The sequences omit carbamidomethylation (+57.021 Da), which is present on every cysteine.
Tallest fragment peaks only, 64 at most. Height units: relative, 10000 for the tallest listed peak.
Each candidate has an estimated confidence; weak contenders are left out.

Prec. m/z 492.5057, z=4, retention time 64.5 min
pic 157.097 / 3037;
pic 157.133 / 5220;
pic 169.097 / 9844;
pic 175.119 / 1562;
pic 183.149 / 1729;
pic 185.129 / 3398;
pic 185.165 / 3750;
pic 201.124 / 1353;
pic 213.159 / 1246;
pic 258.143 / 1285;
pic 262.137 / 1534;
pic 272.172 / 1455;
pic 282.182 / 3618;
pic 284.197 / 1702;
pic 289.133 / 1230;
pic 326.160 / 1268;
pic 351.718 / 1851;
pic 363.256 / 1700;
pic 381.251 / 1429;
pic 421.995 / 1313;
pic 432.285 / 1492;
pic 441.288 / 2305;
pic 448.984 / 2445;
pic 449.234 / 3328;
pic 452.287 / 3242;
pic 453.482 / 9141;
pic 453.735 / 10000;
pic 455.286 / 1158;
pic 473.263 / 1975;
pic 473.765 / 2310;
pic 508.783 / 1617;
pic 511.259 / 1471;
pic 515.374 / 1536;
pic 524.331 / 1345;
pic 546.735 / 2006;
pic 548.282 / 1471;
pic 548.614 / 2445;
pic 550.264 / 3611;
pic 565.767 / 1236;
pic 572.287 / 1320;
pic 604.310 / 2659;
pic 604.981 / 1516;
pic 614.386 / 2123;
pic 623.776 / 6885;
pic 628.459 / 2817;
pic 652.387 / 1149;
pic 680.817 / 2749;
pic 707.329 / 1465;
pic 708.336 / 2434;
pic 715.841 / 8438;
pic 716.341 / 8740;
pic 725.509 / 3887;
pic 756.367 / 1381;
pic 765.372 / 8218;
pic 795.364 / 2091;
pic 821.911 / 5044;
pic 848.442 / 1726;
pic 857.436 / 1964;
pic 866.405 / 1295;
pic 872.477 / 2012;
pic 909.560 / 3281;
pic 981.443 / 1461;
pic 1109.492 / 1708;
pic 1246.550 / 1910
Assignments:
* 262.137 = y2+ +DK
* 550.264 = y4+ +CK
* 326.160 = y5++ +T
* 708.336 = y6+ +G
* 795.364 = y7+ +S
* 866.405 = y8+ +A
* 981.443 = y9+ +D
* 1109.492 = y10+ +Q
* 1246.550 = y11+ +H
* 623.776 = y11++
* 715.841 = y13++ +AI
* 765.372 = y14++ +V
* 821.911 = y15++ +L
* 548.282 = y15+++
* 857.436 = y16++ +A
* 604.310 = y17+++ +P
* 453.482 = y17++++
* 157.097 = b2+ +GV
* 546.735 = y10-NH3++
* 707.329 = y13-NH3++
* 756.367 = y14-H2O++
* 848.442 = y16-H2O++
* 282.182 = int PAL
* 284.197 = int ALV
* 381.251 = int VPAL
* 452.287 = int PALVA
* 453.735 = y17++++ isotope
* 548.614 = y15+++ isotope
* 716.341 = y13++ isotope
Best hit: GVPALVAIHQDASGTCKDK
How sure: 99%
Elemental formula: C83H139N25O28S; Calculated monoisotopic mass: 1965.9942 Da; Matched intensity: 56%; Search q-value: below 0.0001; Organism: Aquifex aeolicus; Measured neutral mass: 1965.994 Da; Order not fixed by the main ion series: G1-V2, A7-I8, C16-K17, D18-K19

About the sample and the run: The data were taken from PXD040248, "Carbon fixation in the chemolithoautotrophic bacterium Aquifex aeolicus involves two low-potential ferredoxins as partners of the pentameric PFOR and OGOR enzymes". Sample source (organism): Aquifex aeolicus. The enzyme used for digestion was trypsin. Fragment spectra were generated by HCD and measured on Q Exactive.